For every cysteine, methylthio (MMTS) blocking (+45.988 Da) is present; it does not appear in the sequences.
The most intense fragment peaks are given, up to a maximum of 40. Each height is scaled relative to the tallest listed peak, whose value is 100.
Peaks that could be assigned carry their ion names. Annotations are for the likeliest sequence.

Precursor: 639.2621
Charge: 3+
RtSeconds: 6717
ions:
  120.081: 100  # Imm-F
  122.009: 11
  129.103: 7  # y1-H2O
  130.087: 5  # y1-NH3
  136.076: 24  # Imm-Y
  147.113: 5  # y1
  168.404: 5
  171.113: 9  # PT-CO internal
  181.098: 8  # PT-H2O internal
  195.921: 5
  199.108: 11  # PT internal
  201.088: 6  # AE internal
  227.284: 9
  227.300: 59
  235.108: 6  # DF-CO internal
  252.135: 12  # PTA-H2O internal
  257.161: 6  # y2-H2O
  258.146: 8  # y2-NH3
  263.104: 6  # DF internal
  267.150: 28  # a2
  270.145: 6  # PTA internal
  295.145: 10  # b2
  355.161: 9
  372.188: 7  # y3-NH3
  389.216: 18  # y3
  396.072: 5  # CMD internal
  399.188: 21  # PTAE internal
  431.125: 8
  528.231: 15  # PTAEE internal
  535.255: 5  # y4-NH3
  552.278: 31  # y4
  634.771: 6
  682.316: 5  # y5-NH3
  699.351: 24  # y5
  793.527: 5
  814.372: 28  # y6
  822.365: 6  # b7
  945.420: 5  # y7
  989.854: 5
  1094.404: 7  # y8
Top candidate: FFPTAEECMDFYNQK - 0.99
Calculated monoisotopic mass: 1914.7627 Da | Mass error: +0.9 ppm | Bond coverage: 8 of 14 | Order not fixed by the main ion series: P3-E7, N13-Q14

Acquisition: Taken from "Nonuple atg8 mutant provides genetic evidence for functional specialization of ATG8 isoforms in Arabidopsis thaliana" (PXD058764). Sample source (organism): Arabidopsis thaliana. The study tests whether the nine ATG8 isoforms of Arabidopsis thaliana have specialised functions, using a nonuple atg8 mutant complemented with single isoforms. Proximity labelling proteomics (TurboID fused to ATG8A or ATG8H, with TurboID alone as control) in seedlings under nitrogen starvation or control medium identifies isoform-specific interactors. Protein digestion was performed with trypsin. MS2 spectra: HCD, acquired on Orbitrap Exploris 480.